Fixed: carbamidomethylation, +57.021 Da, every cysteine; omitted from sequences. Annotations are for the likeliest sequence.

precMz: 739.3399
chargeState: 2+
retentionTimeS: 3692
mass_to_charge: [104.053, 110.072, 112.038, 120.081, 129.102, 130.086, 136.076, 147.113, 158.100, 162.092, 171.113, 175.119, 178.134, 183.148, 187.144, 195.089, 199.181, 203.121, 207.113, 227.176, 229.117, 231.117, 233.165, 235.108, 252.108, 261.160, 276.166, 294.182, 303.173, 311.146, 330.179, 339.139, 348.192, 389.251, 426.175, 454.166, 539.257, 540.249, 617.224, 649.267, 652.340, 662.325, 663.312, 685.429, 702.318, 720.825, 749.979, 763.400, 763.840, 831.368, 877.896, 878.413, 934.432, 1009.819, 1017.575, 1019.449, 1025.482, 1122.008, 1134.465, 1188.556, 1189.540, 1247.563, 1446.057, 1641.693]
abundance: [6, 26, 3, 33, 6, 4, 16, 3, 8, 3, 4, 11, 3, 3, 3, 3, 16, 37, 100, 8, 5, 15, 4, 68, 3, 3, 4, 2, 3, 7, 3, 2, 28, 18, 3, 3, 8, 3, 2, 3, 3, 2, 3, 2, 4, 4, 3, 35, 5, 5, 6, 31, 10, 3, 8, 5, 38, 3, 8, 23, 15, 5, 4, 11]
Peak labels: a2 (203.121); Imm-F (120.081); b2 (231.117); y10 (1134.465); Imm-M (104.053); y1-18 (129.102); y7 (831.368); y9 (1019.449); y11 (1247.563); y1-17 (130.086); y1 (147.113); y4 (540.249); y2 (294.182)
Peptide call: MVIDSTGFSDMFK, secure
Modifications: none
Chemical formula: C65H100N14O21S2
Calculated mass: 1476.6629 Da
Matched intensity: 18%
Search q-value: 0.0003
Source protein: Anti-sigma factor antagonist (TPE_0740, S6A347)
Order taken from the database: M1-V2, S5-T6, G7-S9, D10-M11
Probably co-isolated: SFLLLDSGGHYFDGTTDITR (3+, m/z 739.03): y1 (175.119); b2 (235.108); y2 (276.166); b3 (348.192); y3 (389.251); y7 (763.400); y10 (1188.556)

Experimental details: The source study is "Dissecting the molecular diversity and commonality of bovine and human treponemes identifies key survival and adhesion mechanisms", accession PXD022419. Recorded for this sample: organism: Treponema pedis; material: cell pellet. The enzyme used for digestion was trypsin. These spectra were measured on Q Exactive.